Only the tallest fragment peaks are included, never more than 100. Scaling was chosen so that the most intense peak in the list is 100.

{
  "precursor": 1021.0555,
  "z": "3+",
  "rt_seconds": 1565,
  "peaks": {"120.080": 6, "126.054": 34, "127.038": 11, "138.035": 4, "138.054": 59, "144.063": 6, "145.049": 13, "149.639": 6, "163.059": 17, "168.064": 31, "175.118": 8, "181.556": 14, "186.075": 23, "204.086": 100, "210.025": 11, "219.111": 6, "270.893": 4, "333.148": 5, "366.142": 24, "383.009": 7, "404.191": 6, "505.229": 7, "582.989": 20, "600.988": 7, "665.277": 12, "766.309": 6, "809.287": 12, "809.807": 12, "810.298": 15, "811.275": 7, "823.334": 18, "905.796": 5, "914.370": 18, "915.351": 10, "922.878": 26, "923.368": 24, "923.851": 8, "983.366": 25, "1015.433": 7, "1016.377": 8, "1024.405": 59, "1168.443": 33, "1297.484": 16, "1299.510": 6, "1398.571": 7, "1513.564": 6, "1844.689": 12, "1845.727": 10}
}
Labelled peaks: y1+ = 175.12, y3+ = 404.19, y4+ = 505.23, y5+ = 665.28, y6+ = 766.31, y7+ = 823.33, y8+ = 983.37, y10+ = 1168.44, y11+ = 1297.48, b2+ = 219.11, oxonium HexNAc fragment = 138.05, oxonium HexNAc fragment = 144.06, oxonium HexNAc-2H2O = 168.06, oxonium HexNAc-H2O = 186.08, oxonium HexNAc = 204.09, oxonium HexHexNAc = 366.14, Y0++ = 922.88, Y1++ = 1024.41, Imm-F = 120.08
Sequence: FAN[Glycan:HexNAc2Hex5]NTEGQC[Carbamidomethyl]GTC[Carbamidomethyl]TNDR
Confidence: 0.90
Calculated mass: 3060.1442 Da | Precursor mass error: +0.1 ppm | Matched intensity: 59% | From protein: Mucin-5AC (MUC5AC, P98088) | Location: 5055-5070 | Stretches of unproven order: F1-A2, N3-T5, G7-Q8, N14-D15

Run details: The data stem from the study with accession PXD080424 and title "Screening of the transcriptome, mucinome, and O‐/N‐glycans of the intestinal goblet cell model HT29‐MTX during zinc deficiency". The sample was taken from Homo sapiens. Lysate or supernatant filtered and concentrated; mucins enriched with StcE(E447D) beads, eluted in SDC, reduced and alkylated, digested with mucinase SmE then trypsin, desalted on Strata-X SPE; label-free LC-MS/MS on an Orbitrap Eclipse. Enzyme used for proteolysis: trypsin. The instrument in this experiment was Orbitrap Eclipse; ions were fragmented by HCD.